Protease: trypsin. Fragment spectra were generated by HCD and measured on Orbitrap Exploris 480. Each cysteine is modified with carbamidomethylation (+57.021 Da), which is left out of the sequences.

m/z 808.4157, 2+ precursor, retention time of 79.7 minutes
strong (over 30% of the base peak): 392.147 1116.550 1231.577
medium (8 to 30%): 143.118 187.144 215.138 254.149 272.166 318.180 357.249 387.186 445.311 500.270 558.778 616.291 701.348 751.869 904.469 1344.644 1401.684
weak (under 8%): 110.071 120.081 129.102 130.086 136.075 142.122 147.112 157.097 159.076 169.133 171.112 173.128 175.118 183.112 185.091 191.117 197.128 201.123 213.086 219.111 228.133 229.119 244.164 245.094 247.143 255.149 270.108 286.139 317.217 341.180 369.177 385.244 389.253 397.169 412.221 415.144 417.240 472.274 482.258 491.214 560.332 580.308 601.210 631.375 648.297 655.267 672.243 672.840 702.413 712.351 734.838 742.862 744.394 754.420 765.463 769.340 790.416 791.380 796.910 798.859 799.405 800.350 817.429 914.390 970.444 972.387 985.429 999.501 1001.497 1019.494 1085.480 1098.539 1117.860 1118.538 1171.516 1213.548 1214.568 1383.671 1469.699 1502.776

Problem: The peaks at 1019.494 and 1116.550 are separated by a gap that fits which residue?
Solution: The gap comes to 97.056. The residue that fits is proline (P), residue mass 97.053.

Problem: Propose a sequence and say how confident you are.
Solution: ITGIDPDSDAADKGIK (99%)

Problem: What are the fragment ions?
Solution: 1116.55 [y11], 1231.58 [y12], 500.27 [b5], 215.14 [b2], 387.19 [int(TGID)], 357.25 [a4], 254.15 [b3-H2O], 558.78 [y11²⁺], 187.14 [a2], 701.35 [y14²⁺], 751.87 [y15²⁺], 1401.68 [y14], 904.47 [y9], 143.12 [int(GI-CO)], 445.31 [y4], 616.29 [y12²⁺], 147.11 [y1], 702.41 [y7], 129.10 [y1-H2O], 286.14 [int(GID)], 1098.54 [y11-H2O], 385.24 [b4], 171.11 [int(GI)], 799.41 [prec-H2O²⁺], 317.22 [y3], 1019.49 [y10], 482.26 [b5-H2O], 631.38 [y6], 197.13 [b2-H2O], 1469.70 [b15], 472.27 [a5], 712.35 [b7], 244.16 [a3], 415.14 [int(DPDS)], 1171.52 [b12], 201.12 [int(ID-CO)], 130.09 [y1-NH3], 159.08 [int(TG)], 213.09 [int(DP)], 1383.67 [y14-H2O], 229.12 [int(ID)], 742.86 [y15-H2O²⁺], 672.84 [y13²⁺], 185.09 [int(DP-CO)]

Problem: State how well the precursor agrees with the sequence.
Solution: The m/z calculates to 808.4123, so the error is +4.2 ppm.

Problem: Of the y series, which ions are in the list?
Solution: y1, y3, y4, y6, y7, y9, y10, y11, y12, y13, y14 and y15.

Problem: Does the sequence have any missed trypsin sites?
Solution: 1, namely after K13.